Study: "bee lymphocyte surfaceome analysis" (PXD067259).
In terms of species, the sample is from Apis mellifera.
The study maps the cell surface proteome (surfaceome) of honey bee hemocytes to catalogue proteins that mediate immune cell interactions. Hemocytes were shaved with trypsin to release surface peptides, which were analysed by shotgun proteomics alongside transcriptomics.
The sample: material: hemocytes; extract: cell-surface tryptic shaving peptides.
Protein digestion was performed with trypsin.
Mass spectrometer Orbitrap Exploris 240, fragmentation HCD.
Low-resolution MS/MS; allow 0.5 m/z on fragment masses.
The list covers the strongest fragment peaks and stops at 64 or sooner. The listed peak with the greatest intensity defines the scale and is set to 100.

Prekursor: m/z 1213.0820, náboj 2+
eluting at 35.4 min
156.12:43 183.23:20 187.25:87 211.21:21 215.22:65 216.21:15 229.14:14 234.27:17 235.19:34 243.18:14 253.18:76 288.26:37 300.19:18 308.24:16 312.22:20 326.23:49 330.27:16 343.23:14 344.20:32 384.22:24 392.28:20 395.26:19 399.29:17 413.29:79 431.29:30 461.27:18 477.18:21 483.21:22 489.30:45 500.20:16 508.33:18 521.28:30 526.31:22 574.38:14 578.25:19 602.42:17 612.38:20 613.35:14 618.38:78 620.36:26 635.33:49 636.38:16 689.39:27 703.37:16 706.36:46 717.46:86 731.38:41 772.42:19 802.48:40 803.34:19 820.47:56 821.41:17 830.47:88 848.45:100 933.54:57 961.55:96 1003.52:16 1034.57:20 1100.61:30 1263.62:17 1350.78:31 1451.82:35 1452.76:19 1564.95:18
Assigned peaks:
234.27	y2
477.18	y4
578.25	y5
635.33	y6
706.36	y7
820.47	y8
933.54	y9
1034.57	y10
1263.62	y12
1350.78	y13
1451.82	y14
1564.95	y15
215.22	b2
344.20	b3
431.29	b4
618.38	y6-17
689.39	y7-17
802.48	y8-18
326.23	b3-18
413.29	b4-18
526.31	b5-18
187.25	a2
636.38	y6 13C
803.34	y8-18 13C
821.41	y8 13C
1452.76	y14 13C
Best match: TIESISETLTSNDTLNAGTNESK, secure
Mods: none; Molecular formula: C98H165N27O44; Calculated monoisotopic mass: 2424.1504 Da; Precursor mass error: -0.4 ppm; Backbone bonds with an ion: 15 of 22; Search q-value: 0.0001; Source protein: Enolase-phosphatase E1 (LOC411809, A0A7M7L4F2); Position in protein: 417-439; Neutral mass: 2424.149 Da; Order taken from the database: T1-I2, I5-T8, N12-D13, N20-E21, S22-K23